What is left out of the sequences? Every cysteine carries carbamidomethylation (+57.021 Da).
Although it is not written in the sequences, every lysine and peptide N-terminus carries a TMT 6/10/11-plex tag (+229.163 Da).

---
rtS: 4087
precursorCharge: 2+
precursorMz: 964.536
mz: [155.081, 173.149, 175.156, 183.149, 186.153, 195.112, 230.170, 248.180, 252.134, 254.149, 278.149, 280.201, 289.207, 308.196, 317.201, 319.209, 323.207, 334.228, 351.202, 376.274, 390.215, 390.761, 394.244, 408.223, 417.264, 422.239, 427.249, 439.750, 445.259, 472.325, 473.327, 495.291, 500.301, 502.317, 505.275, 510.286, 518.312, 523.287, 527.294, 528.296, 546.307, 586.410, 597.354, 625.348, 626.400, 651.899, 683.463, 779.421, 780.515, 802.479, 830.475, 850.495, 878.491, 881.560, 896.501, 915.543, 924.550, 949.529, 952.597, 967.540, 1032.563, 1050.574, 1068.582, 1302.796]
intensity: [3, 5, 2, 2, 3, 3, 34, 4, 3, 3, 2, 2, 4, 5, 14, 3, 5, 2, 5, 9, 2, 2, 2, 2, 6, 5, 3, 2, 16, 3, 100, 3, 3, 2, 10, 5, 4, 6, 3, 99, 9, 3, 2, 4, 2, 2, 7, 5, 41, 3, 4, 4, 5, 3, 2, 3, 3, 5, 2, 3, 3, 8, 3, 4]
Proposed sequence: SQT[+79.9663]PPGVATPPIPK
Match confidence: 99%
Modifications: phosphorylation on T3 | Elemental formula: C79[13C]8H145N18[15N]2O26P | Calculated mass: 1927.0586 Da | Backbone bonds with an ion: 10 of 13 | Observed mass: 1927.057 Da | Residues whose order the peaks leave open: P4-V7
Peak labels: 473.327 [y2], 528.296 [b3-H3PO4], 780.515 [y5], 230.170 [intact tag], 445.259 [b2], 317.201 [b1], 376.274 [y1], 1050.574 [b9-H3PO4], 683.463 [y4], 417.264 [a2], 523.287 [int. PPGVAT], 351.202 [int. PPGV], 422.239 [int. PPGVA], 308.196 [int. PPI], 878.491 [b7-H3PO4], 949.529 [b8-H3PO4], 779.421 [b6-H3PO4], 1302.796 [y11], 625.348 [b4-H3PO4], 289.207 [a1], 586.410 [y3], 195.112 [int. PP], 881.560 [y6], 427.249 [b2-H2O], 155.081 [int. PG], 254.149 [int. PGV], 915.543 [parent-H3PO4 2+], 252.134 [int. PPG], 651.899 [y11 2+], 952.597 [y7]

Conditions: Sample organism: Homo sapiens. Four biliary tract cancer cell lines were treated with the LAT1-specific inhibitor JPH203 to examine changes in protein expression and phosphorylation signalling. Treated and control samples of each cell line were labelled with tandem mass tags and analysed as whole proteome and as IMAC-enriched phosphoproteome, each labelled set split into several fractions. The sample: strain: HuCCT1; material: biliary tract cancer cells; extract: IMAC phosphopeptide enrichment. Digestion of the proteins employed trypsin. For these measurements the instrument was Q Exactive.